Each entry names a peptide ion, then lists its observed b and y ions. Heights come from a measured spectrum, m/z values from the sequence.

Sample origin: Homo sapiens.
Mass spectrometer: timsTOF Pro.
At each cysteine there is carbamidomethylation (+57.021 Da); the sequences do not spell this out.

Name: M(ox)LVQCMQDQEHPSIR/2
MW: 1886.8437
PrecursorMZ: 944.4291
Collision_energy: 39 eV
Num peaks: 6
360.195 36 b3
472.288 83 y4
609.347 100 y5
866.448 73 y7
1150.469 52 b9
1279.512 47 b10

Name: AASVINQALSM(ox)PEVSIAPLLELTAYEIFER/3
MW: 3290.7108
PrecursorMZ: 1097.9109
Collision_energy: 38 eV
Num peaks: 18
304.162 56 y2
442.266 53 b5
451.230 55 y3
564.314 87 y4
684.367 88 b7
693.357 72 y5
755.405 59 b8
797.430 73 y13²⁺
856.420 100 y6
868.489 20 b9
927.457 80 y7
955.521 21 b10
1028.505 11 y8
1102.556 52 b11
1141.589 39 y9
1270.631 62 y10
1627.836 21 b16
1698.873 59 b17

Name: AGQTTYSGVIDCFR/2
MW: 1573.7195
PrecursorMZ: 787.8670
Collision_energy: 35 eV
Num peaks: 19
257.124 25 b3
322.187 25 y2
358.172 44 b4
459.220 63 b5
482.218 61 y3
597.245 32 y4
622.283 29 b6
709.315 34 b7
710.329 44 y5
766.337 36 b8
809.397 12 y6
865.405 17 b9
866.419 42 y7
953.451 100 y8
978.489 32 b10
1093.516 14 b11
1116.514 25 y9
1217.562 24 y10
1318.610 9 y11